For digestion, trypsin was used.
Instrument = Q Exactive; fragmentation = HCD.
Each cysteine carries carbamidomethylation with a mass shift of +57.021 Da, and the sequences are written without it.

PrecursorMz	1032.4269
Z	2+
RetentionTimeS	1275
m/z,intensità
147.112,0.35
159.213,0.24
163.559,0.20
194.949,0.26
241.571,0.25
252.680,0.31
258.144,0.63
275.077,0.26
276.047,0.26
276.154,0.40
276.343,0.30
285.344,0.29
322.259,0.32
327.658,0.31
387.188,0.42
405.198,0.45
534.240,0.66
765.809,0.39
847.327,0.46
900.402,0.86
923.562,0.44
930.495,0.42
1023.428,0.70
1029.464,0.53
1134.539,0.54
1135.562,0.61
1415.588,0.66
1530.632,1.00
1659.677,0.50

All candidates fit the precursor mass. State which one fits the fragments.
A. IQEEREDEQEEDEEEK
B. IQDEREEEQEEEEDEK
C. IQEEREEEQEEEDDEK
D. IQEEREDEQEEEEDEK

IQEEREDEQEEDEEEK, candidate A.

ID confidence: 99%
Marked peaks: y1+ = 147.112; y2-H2O+ = 258.144; y2+ = 276.154; y3-H2O+ = 387.188; y3+ = 405.198; y4+ = 534.240; b12++ = 765.809; y13++ = 847.327; b7+ = 900.402; precursor-H2O++ = 1023.428; b8+ = 1029.464; b11+ = 1415.588; b12+ = 1530.632; b13+ = 1659.677